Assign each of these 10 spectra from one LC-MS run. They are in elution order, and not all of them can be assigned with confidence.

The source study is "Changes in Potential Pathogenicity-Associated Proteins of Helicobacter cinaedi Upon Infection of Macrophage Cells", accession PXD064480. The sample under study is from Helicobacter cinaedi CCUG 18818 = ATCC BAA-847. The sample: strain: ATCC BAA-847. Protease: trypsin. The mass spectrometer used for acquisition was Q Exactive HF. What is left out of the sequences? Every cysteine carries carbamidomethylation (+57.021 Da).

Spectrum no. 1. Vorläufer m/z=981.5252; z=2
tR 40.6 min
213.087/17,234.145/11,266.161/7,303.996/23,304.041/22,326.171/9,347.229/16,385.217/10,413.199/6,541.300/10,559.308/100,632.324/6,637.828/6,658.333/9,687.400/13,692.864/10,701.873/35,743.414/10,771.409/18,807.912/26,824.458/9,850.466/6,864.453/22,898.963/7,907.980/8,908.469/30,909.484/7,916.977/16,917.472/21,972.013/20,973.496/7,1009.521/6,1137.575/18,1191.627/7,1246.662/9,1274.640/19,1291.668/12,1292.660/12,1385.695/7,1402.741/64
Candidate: RVESWIHTQHKPDISK at M+1
Est. probability: 0.99
Protein: Fumarate reductase iron-sulfur subunit (frdB, A0AAI8MPD6)
Peak labels: 234.145 = y2 +SK | 347.229 = y3 +I | 559.308 = y5 +PD | 687.400 = y6 +K | 824.458 = y7 +H | 385.217 = b3 +RVE | 658.333 = b5 +SW | 771.409 = b6 +I | 908.469 = b7 +H | 1009.521 = b8 +T | 1137.575 = b9 +Q | 1274.640 = b10 +H | 637.828 = b10^2 | 1402.741 = b11 +K | 701.873 = b11^2 | 807.912 = b13^2 +PD | 864.453 = b14^2 +I | 907.980 = b15^2 +S | 541.300 = y5-H2O | 1385.695 = b11-NH3 | 692.864 = b11-H2O^2 | 898.963 = b15-H2O^2 | 972.013 = parent-H2O^2 | 213.087 = int. PD | 266.161 = int. HK | 326.171 = int. PDI

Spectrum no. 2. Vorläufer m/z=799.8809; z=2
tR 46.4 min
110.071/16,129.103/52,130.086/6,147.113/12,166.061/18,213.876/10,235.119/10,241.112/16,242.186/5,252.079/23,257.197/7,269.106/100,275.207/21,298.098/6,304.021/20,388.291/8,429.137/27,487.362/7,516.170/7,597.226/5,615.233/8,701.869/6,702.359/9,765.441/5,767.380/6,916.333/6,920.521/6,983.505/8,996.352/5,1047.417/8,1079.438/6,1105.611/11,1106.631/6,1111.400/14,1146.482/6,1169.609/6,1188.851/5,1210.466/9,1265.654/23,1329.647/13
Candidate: MHCSVM[+15.9949]AYDVIKK at M+1
Est. probability: 0.99
Protein: Nitrogen fixation protein NifU (HCBAA847_0472, A0AAI8MLA6)
Peak labels: 147.113 = y1 +K | 275.207 = y2 +K | 388.291 = y3 +I | 487.362 = y4 +V | 765.441 = y6 +YD | 983.505 = y8 +M[+15.9949]A | 1169.609 = y10 +SV | 1329.647 = y11 +C | 269.106 = b2 +MH | 429.137 = b3 +C | 516.170 = b4 +S | 615.233 = b5 +V | 1111.400 = b9 | 1210.466 = b10 +V | 129.103 = y1-H2O | 130.086 = y1-NH3 | 257.197 = y2-H2O | 1265.654 = y11-CH4SO | 597.226 = b5-H2O | 241.112 = a2 | 767.380 = parent-CH4SO^2 | 242.186 = int. IK | 298.098 = int. HC | 110.071 = Imm-H

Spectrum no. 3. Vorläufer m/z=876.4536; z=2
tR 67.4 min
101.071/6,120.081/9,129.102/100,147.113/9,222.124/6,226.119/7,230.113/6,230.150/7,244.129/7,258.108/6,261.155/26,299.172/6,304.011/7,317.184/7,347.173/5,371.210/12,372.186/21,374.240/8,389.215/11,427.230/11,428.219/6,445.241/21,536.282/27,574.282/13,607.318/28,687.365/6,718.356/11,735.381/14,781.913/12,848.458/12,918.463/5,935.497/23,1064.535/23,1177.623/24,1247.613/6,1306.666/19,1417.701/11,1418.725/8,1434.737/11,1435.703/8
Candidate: STKQELESLQAFQNK at M+1
Est. probability: 0.99
Protein: Serine--tRNA ligase (serS, A0AAI8MNJ8)
Peak labels: 147.113 = y1 +K | 261.155 = y2 +N | 389.215 = y3 +Q | 536.282 = y4 +F | 607.318 = y5 +A | 735.381 = y6 +Q | 848.458 = y7 +L | 935.497 = y8 +S | 1064.535 = y9 +E | 1177.623 = y10 +L | 1306.666 = y11 +E | 1434.737 = y12 +Q | 781.913 = y13^2 +K | 317.184 = b3 +STK | 445.241 = b4 +Q | 574.282 = b5 +E | 687.365 = b6 +L | 129.102 = y1-H2O | 244.129 = y2-NH3 | 372.186 = y3-NH3 | 718.356 = y6-NH3 | 918.463 = y8-NH3 | 1417.701 = y12-NH3 | 299.172 = b3-H2O | 427.230 = b4-H2O | 428.219 = b4-NH3 | 230.113 = int. QE-CO | 230.150 = int. TK | 258.108 = int. QE | 347.173 = int. QAF | 101.071 = Imm-Q | 120.081 = Imm-F

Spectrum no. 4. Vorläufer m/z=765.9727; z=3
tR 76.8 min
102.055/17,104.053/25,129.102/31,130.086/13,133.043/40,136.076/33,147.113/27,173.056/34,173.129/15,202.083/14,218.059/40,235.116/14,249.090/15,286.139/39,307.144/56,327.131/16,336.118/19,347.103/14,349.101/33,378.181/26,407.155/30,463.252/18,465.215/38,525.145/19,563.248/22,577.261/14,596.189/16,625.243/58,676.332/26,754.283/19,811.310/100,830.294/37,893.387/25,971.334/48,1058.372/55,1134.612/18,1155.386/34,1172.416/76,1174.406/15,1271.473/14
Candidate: IGDYAGVGCMVNSCGECSACK at M+1
Est. probability: 0.99
Protein: GroES-like protein (HCBAA847_0027, A0AAI8QFU9)
Peak labels: 147.113 = y1 +K | 307.144 = y2 +C | 378.181 = y3 +A | 465.215 = y4 +S | 625.243 = y5 +C | 754.283 = y6 +E | 811.310 = y7 +G | 971.334 = y8 +C | 1058.372 = y9 +S | 1172.416 = y10 +N | 1271.473 = y11 +V | 286.139 = b3 +IGD | 577.261 = b6 +YAG | 676.332 = b7 +V | 893.387 = b9 +GC | 129.102 = y1-H2O | 130.086 = y1-NH3 | 1155.386 = y10-NH3 | 173.056 = int. GD | 202.083 = int. NS | 218.059 = int. GC | 336.118 = int. GDY | 347.103 = int. CGE | 349.101 = int. GCM | 407.155 = int. GDYA | 102.055 = Imm-E | 104.053 = Imm-M | 133.043 = Imm-C(cam) | 136.076 = Imm-Y

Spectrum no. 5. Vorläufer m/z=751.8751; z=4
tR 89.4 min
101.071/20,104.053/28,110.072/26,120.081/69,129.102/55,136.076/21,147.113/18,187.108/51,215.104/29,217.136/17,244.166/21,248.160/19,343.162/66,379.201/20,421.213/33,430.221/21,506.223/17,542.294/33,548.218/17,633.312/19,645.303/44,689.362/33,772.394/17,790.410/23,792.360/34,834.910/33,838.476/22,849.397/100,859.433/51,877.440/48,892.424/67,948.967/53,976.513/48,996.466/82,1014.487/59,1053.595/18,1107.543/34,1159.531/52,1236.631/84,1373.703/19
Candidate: KAVDAGFTSVMIDASHHPFKENLEMTK at M+1
Est. probability: 0.99
Protein: Fructose-1,6-bisphosphate aldolase, class II (fba, A0ABN0BAG8)
Peak labels: 147.113 = y1 +K | 248.160 = y2 +T | 379.201 = y3 +M | 1236.631 = y10 | 834.910 = y14^2 | 892.424 = y15^2 +D | 948.967 = y16^2 +I | 1014.487 = y17^2 +M | 542.294 = b6 | 689.362 = b7 +F | 790.410 = b8 +T | 877.440 = b9 +S | 976.513 = b10 +V | 1107.543 = b11 +M | 129.102 = y1-H2O | 772.394 = b8-H2O | 859.433 = b9-H2O | 430.221 = b9-H2O^2 | 187.108 = int. SV | 215.104 = int. VD | 343.162 = int. VDAG | 104.053 = Imm-M | 110.072 = Imm-H | 120.081 = Imm-F

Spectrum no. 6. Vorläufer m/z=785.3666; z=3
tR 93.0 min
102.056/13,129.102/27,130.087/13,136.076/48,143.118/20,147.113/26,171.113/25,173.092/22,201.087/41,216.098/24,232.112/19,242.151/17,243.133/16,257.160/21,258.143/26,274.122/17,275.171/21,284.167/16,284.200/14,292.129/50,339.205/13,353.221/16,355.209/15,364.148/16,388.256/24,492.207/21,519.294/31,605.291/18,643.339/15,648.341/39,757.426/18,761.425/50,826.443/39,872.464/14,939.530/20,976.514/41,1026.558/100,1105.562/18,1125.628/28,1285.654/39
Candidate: AEYQIENTGN[+0.9840]GAESQLEMIQK
Est. probability: 0.75
Alternatives: AEYQIEN[+0.9840]TGNGAESQLEMIQK (confidence 0.15)
Protein: N-acetylneuraminate synthase (neuB, A0AAI8MNA6)
Peak labels (top candidate): 147.113 = y1 +K | 275.171 = y2 +Q | 388.256 = y3 +I | 519.294 = y4 +M | 648.341 = y5 +E | 761.425 = y6 +L | 976.514 = y8 +SQ | 1105.562 = y9 +E | 201.087 = b2 +AE | 364.148 = b3 +Y | 492.207 = b4 +Q | 605.291 = b5 +I | 129.102 = y1-H2O | 130.087 = y1-NH3 | 257.160 = y2-H2O | 258.143 = y2-NH3 | 872.464 = y7-NH3 | 173.092 = a2 | 216.098 = int. NT | 242.151 = int. QI | 243.133 = int. IE | 292.129 = int. YQ | 102.056 = Imm-E | 136.076 = Imm-Y

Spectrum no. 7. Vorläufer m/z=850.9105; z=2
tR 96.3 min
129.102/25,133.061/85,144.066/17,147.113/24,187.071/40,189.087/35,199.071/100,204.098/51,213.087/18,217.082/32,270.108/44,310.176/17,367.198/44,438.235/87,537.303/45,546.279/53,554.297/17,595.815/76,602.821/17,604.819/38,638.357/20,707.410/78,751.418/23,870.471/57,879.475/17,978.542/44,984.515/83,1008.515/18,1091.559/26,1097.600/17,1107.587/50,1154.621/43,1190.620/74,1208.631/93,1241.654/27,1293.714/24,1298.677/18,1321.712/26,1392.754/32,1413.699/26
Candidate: DTAN[+0.9840]GSGLNYGLVAGYK
Est. probability: 0.90
Peak labels: 147.113 = y1 +K | 310.176 = y2 +Y | 367.198 = y3 +G | 438.235 = y4 +A | 537.303 = y5 +V | 707.410 = y7 +GL | 870.471 = y8 +Y | 984.515 = y9 +N | 1097.600 = y10 +L | 1154.621 = y11 +G | 1241.654 = y12 +S | 1298.677 = y13 +G | 1413.699 = y14 +N[+0.9840] | 217.082 = b2 +DT | 129.102 = y1-H2O | 199.071 = b2-H2O | 270.108 = b3-H2O | 189.087 = a2 | 187.071 = int. AN[+0.9840]

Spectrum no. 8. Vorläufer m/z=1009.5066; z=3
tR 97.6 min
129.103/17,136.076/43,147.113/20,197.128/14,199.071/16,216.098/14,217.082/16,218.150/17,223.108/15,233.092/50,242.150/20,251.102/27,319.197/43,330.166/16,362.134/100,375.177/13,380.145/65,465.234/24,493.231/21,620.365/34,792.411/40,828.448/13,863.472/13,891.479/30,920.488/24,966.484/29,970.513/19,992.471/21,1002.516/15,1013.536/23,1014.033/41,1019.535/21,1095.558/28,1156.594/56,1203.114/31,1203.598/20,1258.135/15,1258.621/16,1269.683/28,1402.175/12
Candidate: YSEIQTNYSVNAGNTIIHQVGDTSITAK at M+2
Est. probability: 0.75
Alternatives: YSEIQTNYSVN[+0.9840]AGNTIIHQVGDTSITAK at M+1 (confidence 0.10); YSEIQTNYSVNAGN[+0.9840]TIIHQVGDTSITAK at M+1 (confidence 0.10)
The extra dalton could be deamidation or an isotope peak.
Peak labels (top candidate): 147.113 = y1 +K | 218.150 = y2 +A | 319.197 = y3 +T | 620.365 = y6 +TSI | 792.411 = y8 +GD | 891.479 = y9 +V | 1019.535 = y10 +Q | 1156.594 = y11 +H | 1269.683 = y12 +I | 863.472 = y17^2 | 920.488 = y18^2 +N | 1013.536 = y20^2 +SV | 251.102 = b2 +YS | 380.145 = b3 +E | 493.231 = b4 +I | 129.103 = y1-H2O | 1002.516 = y10-NH3 | 1258.135 = y24-NH3^2 | 233.092 = b2-H2O | 362.134 = b3-H2O | 223.108 = a2 | 465.234 = a4 | 199.071 = int. SE-H2O | 216.098 = int. TN | 217.082 = int. SE | 242.150 = int. IQ | 330.166 = int. SEI | 136.076 = Imm-Y | 1014.033 = y20^2+i

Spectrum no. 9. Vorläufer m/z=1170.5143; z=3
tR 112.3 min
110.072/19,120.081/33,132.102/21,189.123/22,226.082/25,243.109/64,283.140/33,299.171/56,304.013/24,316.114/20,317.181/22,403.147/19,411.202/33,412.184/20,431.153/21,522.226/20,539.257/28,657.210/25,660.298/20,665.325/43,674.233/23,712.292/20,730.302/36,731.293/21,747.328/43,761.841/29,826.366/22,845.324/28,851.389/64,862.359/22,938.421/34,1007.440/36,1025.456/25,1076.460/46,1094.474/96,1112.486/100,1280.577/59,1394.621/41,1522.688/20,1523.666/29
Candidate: IDEGLHGESSSPANQQTSFFSDEALDSNNN[+0.9840]QGL
Est. probability: 0.35
Alternatives: IDEGLHGESSSPANQQTSFFSDEALDSNN[+0.9840]NQGL (confidence 0.35); IDEGLHGESSSPANQQTSFFSDEALDSN[+0.9840]NNQGL (confidence 0.15)
Too few site-determining ions to place the modification firmly.
Protein: DUF904 domain-containing protein (HCBAA847_0526, A0AAI8MLH7)
Peak labels (top candidate): 132.102 = y1 +L | 189.123 = y2 +G | 317.181 = y3 +Q | 660.298 = y6 +NNN[+0.9840] | 747.328 = y7 +S | 862.359 = y8 +D | 665.325 = b6 | 851.389 = b8 +GE | 938.421 = b9 +S | 1025.456 = b10 +S | 1112.486 = b11 +S | 1280.577 = b13 +PA | 1394.621 = b14 +N | 1522.688 = b15 +Q | 761.841 = b15^2 | 299.171 = y3-H2O | 730.302 = y7-NH3 | 845.324 = y8-NH3 | 1007.440 = b10-H2O | 1094.474 = b11-H2O | 243.109 = int. NQ | 283.140 = int. PAN | 316.114 = int. DEA | 403.147 = int. SDEA | 431.153 = int. DSNN | 539.257 = int. PANQQ | 110.072 = Imm-H | 120.081 = Imm-F

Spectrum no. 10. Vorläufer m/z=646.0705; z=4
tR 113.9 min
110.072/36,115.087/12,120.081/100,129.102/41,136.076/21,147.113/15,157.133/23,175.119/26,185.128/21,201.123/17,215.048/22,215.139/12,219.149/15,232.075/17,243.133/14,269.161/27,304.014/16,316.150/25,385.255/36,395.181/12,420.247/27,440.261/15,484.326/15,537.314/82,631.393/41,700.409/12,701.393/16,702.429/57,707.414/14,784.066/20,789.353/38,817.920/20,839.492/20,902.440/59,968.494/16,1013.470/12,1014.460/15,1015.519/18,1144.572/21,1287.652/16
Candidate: ACSDLVGDKSFIDEGFHAFVPLR at M+1
Est. probability: 0.90
Peak labels: 175.119 = y1 +R | 385.255 = y3 +PL | 484.326 = y4 +V | 631.393 = y5 +F | 702.429 = y6 +A | 839.492 = y7 +H | 420.247 = y7^2 | 1287.652 = y11 | 817.920 = y14^2 +SFI | 232.075 = b2 +AC | 316.150 = int. SDL | 110.072 = Imm-H | 120.081 = Imm-F